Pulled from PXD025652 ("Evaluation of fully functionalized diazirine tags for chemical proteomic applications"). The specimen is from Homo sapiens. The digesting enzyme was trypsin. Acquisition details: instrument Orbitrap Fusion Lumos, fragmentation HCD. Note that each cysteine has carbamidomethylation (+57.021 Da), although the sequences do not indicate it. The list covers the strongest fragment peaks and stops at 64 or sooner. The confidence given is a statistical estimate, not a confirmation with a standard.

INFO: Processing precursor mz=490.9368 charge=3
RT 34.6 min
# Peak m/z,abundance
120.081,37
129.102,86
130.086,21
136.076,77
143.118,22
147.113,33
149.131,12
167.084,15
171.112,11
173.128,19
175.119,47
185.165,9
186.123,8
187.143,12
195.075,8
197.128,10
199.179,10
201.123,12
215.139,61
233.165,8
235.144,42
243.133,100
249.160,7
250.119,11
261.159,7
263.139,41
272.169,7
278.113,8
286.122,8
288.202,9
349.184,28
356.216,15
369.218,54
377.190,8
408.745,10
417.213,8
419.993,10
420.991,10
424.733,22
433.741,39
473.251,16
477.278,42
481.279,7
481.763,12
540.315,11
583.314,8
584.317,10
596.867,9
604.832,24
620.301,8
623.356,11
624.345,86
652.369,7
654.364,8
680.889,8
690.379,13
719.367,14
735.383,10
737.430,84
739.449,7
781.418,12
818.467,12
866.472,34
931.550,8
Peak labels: {"175.119": "y1 +R", "690.379": "y6", "818.467": "y7 +K", "931.550": "y8 +I", "604.832": "y10(2+) +NY", "654.364": "y11(2+) +V", "263.139": "b2 +YV", "781.418": "b6", "235.144": "a2", "349.184": "a3", "136.076": "imm(Y)"}
Plausible peptides:
1. YVNYIKTSEVVR 98%
Modifications: none
Molecular formula: C67H107N17O20
Calculated mass: 1469.7878 Da
Intensity explained: 22%
Backbone bonds with an ion: 6 of 11
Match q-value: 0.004
Protein match: Endoplasmic reticulum membrane protein complex subunit 7 (EMC7, Q9NPA0)
Protein positions: 122-133
Measured neutral mass: 1469.789 Da